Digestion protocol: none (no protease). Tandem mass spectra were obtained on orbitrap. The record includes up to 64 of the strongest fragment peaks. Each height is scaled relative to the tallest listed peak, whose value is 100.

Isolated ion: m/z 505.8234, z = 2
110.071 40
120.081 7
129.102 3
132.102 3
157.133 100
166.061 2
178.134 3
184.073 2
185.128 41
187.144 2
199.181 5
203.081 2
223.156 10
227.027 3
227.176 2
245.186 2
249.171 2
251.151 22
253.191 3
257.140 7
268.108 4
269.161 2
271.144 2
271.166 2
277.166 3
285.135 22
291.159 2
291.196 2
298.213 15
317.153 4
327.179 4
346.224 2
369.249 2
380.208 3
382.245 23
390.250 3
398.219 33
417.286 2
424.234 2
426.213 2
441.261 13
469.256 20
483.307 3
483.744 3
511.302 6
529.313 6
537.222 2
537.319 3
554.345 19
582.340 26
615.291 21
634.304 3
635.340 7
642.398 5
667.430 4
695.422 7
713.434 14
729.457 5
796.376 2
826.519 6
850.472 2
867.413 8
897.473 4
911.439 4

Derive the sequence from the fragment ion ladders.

The precursor is at m/z 505.8234, its charge is 2+, and its neutral mass is 1009.632 Da.

The y ions, taken from the C-terminus, build up from water plus a proton (19.018):
y1 132.102: +113.084 = L/I
y2 245.186: +113.084 = L/I
y3 382.245: +137.059 = H
y4 529.313: +147.068 = F
y5 642.398: +113.085 = L/I
y6 713.434: +71.036 = A
y7 826.519: +113.085 = L/I
Subtracting the last y ion from MH+: 184.12 = a mass that would fit A + L/I

b series (read from the N-terminus; start 1.007, a proton):
b2 185.128: +184.121 = a mass that would fit A + L/I
b3 298.213: +113.085 = L/I
b4 369.249: +71.036 = A

Putting the steps together: [184.121]LALFHLL. This is not a full sequence. L = Leu or Ile.

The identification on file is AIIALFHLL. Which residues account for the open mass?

Gap 184.121 -> AI (184.121)
Calculated mass 1009.632 Da; observed 1009.632 Da.

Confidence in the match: 0.99
Annotated peaks: 132.102 y1 +L, 245.186 y2 +L, 382.245 y3 +H, 529.313 y4 +F, 642.398 y5 +L, 713.434 y6 +A, 826.519 y7 +I, 185.128 b2 +AI, 298.213 b3 +I, 369.249 b4 +A, 227.176 y2-H2O, 511.302 y4-H2O, 157.133 a2, 223.156 internal HL-CO, 251.151 internal HL, 257.140 internal FH-CO, 285.135 internal FH, 398.219 internal LFH, 469.256 internal ALFH, 110.071 imm. H, 120.081 imm. F